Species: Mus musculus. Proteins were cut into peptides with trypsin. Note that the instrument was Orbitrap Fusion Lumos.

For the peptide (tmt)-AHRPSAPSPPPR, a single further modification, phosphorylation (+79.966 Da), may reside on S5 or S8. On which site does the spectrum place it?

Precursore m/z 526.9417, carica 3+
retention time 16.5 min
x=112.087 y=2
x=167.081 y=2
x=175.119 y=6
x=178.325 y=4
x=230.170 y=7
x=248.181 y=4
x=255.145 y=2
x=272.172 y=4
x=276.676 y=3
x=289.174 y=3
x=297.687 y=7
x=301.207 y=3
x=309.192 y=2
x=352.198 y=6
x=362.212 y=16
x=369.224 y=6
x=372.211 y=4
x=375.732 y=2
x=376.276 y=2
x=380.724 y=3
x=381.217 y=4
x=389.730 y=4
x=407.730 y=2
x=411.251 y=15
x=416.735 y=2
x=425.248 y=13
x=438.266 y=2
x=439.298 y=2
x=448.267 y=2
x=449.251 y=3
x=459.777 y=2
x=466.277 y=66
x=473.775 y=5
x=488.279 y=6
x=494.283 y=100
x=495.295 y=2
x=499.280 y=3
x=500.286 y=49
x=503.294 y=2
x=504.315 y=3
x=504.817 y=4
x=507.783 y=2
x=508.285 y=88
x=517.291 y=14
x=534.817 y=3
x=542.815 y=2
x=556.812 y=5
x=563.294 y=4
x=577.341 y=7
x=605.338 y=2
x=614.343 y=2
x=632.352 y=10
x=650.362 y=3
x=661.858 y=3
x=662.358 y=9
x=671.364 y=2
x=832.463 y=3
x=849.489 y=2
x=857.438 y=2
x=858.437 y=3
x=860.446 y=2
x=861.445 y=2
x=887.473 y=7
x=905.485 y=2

The modification is on S8: (tmt)-AHRPSAPS(ph)PPPR. Supporting ion data: b5++ at 389.730, b6++ at 425.248 and b7++ at 473.775. Fit: S8, not S5.

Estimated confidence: almost certain
Fragment ions:
175.119 → y1
272.172 → y2
369.224 → y3
466.277 → y4
301.207 → b1
438.266 → b2
297.687 → b3++
389.730 → b5++
849.489 → b6
425.248 → b6++
473.775 → b7++
255.145 → y2-NH3
352.198 → y3-NH3
448.267 → y4-H2O
449.251 → y4-NH3
632.352 → y6-H3PO4
887.473 → y9-H3PO4
577.341 → b3-NH3
289.174 → b3-NH3++
380.724 → b5-H2O++
381.217 → b5-NH3++
832.463 → b6-NH3
416.735 → b6-NH3++
508.285 → b8-H3PO4++
556.812 → b9-H3PO4++
605.338 → b10-H3PO4++
494.283 → prec-H3PO4+++
112.087 → immonium R-NH3
230.170 → cleaved tag